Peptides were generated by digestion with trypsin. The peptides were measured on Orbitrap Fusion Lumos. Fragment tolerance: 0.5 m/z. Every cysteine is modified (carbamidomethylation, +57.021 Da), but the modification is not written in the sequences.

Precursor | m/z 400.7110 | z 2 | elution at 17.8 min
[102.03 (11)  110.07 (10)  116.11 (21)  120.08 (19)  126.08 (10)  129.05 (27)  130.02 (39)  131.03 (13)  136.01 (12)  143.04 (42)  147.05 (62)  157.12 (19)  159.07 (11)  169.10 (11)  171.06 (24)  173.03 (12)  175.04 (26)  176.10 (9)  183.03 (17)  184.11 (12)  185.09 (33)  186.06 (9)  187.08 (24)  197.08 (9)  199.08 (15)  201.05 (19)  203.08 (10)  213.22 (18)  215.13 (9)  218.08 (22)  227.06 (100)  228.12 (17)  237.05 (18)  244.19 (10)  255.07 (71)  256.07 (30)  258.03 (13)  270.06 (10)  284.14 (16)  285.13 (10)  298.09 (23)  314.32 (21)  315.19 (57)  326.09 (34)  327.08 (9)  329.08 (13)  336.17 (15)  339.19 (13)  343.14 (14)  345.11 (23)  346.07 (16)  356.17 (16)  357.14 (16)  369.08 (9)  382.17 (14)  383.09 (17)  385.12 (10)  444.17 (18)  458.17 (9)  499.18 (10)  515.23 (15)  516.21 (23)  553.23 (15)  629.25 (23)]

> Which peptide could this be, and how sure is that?
LGGEEPAK - very strong

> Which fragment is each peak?
147.05: y1, 218.08: y2, 315.19: y3, 444.17: y4, 171.06: b2, 228.12: b3, 357.14: b4, 129.05: y1-18, 130.02: y1-17, 201.05: y2-17, 298.09: y3-17, 143.04: a2

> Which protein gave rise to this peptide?
Glutamate-rich protein 3 (ERICH3, Q5RHP9), residues 975 to 982.

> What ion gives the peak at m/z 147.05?
That's y1 at m/z 147.05, in other words the last residue (K), charge 1+.

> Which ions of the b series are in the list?
b2, b3 and b4.

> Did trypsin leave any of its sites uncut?
None present.